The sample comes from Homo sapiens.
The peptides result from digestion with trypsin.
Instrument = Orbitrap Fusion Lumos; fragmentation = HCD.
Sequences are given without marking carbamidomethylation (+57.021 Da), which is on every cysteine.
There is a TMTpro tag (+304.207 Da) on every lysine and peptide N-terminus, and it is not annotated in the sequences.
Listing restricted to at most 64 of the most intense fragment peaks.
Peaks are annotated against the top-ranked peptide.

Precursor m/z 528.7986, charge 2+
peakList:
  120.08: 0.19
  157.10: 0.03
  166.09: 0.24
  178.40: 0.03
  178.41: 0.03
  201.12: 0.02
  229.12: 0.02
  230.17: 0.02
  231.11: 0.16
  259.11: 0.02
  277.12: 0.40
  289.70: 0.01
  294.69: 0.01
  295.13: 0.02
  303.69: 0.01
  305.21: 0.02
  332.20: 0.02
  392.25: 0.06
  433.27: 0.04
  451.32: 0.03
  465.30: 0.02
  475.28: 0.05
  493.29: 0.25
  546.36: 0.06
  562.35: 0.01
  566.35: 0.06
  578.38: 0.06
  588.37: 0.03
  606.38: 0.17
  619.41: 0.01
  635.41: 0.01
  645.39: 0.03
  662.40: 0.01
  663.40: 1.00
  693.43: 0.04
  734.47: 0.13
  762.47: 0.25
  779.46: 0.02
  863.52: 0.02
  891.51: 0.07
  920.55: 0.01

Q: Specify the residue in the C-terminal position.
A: Residue: phenylalanine (F).

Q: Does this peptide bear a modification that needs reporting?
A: No, there is none to report.

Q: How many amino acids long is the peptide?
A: Peptide length = 7 residues.

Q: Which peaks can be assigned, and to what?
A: 166.09: y1, 295.13: y2, 392.25: b1, 493.29: b2, 606.38: b3, 663.40: b4, 762.47: b5, 891.51: b6, 277.12: y2-H2O, 475.28: b2-H2O, 588.37: b3-H2O, 645.39: b4-H2O, 465.30: a2, 578.38: a3, 635.41: a4, 734.47: a5, 863.52: a6, 157.10: int GV, 201.12: int VE-CO, 229.12: int VE, 120.08: F immonium, 305.21: whole tag

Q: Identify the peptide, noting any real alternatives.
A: STIGVEF (99%)

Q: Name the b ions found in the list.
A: b1, b2, b3, b4, b5 and b6.

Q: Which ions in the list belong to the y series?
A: y1 and y2.